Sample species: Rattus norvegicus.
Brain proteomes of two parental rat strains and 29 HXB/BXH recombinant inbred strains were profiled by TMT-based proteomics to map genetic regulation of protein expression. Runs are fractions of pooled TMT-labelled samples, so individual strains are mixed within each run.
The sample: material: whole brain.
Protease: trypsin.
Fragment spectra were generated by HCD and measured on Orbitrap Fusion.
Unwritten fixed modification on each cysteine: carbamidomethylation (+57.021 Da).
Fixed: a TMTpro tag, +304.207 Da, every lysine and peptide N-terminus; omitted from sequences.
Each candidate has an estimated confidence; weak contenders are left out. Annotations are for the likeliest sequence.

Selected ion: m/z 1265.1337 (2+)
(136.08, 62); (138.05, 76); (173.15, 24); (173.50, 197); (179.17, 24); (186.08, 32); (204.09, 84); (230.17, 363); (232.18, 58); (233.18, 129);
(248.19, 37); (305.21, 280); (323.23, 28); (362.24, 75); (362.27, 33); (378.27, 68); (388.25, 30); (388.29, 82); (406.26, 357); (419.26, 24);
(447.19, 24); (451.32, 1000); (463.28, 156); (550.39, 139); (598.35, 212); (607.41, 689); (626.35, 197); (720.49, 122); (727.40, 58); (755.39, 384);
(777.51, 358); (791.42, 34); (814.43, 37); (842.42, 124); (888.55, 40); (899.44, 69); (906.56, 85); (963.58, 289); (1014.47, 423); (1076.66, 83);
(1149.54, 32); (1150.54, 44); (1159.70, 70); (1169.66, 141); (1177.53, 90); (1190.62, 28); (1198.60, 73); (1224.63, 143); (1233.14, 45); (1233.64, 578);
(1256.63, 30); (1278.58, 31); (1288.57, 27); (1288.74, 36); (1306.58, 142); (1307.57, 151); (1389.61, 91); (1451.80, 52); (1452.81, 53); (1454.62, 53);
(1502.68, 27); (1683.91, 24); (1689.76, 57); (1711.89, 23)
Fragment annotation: y1 +K = 451.32; y2 +V = 550.39; y3 +G = 607.41; y4 +L = 720.49; y5 +G = 777.51; y6 +E = 906.56; y7 +G = 963.58; y8 +L = 1076.66; b1 +T = 406.26; b2 +G = 463.28; b3 +Y = 626.35; b4 +E = 755.39; b5 +S = 842.42; b6 +G = 899.44; b7 +D = 1014.47; b8 +Y = 1177.53; b9 +E = 1306.58; y6-H2O = 888.55; y9-CH4SO = 1159.70; y10-CH4SO = 1288.74; y11-CH4SO = 1451.80; b9-H2O = 1288.57; b10-CH4SO = 1389.61; a1 = 378.27; a3 = 598.35; a4 = 727.40; a5 = 814.43; a8 = 1149.54; a9 = 1278.58; p-CH4SO++ = 1233.14; p-NH3++ = 1256.63; EM(ox)LG internal = 447.19; imm Y = 136.08; cleaved tag = 305.21; a8 M+1 = 1150.54; b9 M+1 = 1307.57; y11-CH4SO M+1 = 1452.81
Putative peptide: TGYESGDYEM(ox)LGEGLGVK 0.99
Modifications: oxidation on M10
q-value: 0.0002
Taxon: Rattus norvegicus
Residues whose order the peaks leave open: none